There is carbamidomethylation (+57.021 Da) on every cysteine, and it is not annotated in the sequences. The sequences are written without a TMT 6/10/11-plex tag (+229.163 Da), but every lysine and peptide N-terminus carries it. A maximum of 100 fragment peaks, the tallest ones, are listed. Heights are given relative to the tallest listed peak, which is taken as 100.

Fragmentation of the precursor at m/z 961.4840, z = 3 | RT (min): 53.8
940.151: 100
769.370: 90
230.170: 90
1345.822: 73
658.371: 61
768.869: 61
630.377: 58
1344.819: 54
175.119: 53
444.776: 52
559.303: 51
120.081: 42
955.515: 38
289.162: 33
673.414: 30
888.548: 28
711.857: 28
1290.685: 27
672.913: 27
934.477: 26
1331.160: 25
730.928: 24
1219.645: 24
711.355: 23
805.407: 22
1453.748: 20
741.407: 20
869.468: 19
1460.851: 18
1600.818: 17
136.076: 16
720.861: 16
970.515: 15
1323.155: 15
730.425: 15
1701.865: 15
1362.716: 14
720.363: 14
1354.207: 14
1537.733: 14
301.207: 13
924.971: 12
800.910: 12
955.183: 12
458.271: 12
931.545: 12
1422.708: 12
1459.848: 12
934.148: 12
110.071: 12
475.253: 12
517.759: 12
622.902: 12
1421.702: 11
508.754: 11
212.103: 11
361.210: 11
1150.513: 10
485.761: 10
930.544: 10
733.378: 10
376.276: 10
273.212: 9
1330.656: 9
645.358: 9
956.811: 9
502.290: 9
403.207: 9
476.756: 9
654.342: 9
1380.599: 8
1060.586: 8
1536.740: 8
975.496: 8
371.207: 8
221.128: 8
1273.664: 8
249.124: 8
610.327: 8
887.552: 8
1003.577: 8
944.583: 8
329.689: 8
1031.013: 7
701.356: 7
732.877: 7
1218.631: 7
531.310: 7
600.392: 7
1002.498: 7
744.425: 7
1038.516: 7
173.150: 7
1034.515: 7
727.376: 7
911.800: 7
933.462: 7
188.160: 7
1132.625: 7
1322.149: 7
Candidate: AGSNVM[+15.9949]QTFTFYASEDKLENR
Estimated probability: 99%
Calculated monoisotopic mass: 2881.4322 Da
Cleavages seen: 16 of 20
Observed mass: 2881.430 Da
Residues whose order the peaks leave open: G2-N4, K17-E19
Explained peaks: 940.151 [prec-CH4SO³⁺]; 230.170 [intact tag]; 658.371 [b5]; 630.377 [a5]; 175.119 [y1]; 444.776 [y5²⁺]; 559.303 [b4]; 120.081 [Imm-F]; 289.162 [y2]; 888.548 [y5]; 1290.685 [y9]; 1219.645 [y8]; 805.407 [b6]; 1453.748 [y10]; 741.407 [b6-CH4SO]; 869.468 [b7-CH4SO]; 1600.818 [y11]; 136.076 [Imm-Y]; 970.515 [b8-CH4SO]; 1701.865 [y12]; 301.207 [b1]; 924.971 [y13²⁺]; 800.910 [y11²⁺]; 273.212 [a1]; 502.290 [y6²⁺]; 975.496 [y14²⁺]; 1273.664 [y9-NH3]; 610.327 [y8²⁺]; 1003.577 [y6]; 1031.013 [y15-NH3²⁺]; 1218.631 [b10-CH4SO]; 531.310 [a4]; 600.392 [internal-KLE]; 1034.515 [b8]; 727.376 [y10²⁺]; 933.462 [b7]; 1132.625 [y7]

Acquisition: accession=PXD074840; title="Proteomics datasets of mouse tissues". Origin (species): Mus musculus. Experimental condition: strain: C57BL/6N; sex: male and female mixed in TMT set. Protease used: trypsin. Acquisition details: instrument Orbitrap Exploris 240, fragmentation HCD.